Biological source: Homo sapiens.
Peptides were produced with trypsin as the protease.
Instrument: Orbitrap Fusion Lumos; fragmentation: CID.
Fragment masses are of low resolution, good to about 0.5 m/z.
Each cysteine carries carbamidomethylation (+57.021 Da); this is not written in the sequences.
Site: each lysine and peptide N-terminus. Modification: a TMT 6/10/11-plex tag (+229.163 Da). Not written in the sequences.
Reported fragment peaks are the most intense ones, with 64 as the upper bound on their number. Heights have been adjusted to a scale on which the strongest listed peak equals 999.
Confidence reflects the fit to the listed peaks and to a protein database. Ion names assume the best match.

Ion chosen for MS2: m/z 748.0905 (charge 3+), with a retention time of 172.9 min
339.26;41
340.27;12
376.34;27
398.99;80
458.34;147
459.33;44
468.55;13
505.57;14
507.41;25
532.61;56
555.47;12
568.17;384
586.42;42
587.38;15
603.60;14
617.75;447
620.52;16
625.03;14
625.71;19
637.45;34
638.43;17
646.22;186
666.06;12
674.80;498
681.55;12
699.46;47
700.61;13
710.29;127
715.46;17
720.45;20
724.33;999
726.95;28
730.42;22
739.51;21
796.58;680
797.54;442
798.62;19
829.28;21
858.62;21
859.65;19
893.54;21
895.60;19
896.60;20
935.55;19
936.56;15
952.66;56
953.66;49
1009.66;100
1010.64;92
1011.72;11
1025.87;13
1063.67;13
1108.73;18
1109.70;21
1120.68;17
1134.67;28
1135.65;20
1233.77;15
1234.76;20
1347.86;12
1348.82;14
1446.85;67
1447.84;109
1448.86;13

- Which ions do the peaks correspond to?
  724.33 = b(12)^2; 796.58 = y(7); 674.80 = b(11)^2; 617.75 = b(9)^2; 797.54 = y(7) iso1; 568.17 = b(8)^2; 646.22 = b(10)^2; 458.34 = y(4); 710.29 = y(14)-17^2; 1009.66 = y(10); 398.99 = y(7)^2; 1446.85 = b(12); 952.66 = y(9); 699.46 = y(6); 459.33 = y(4) iso1; 586.42 = y(5); 637.45 = b(3); 1134.67 = b(8); 829.28 = b(14)^2; 1135.65 = b(8) iso1; 1108.73 = y(11); 638.43 = b(3) iso1; 1233.77 = b(9); 587.38 = y(5) iso1; 700.61 = y(6) iso1

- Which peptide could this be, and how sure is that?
    YLMLGQQAVGGVPIQPSVR (99%)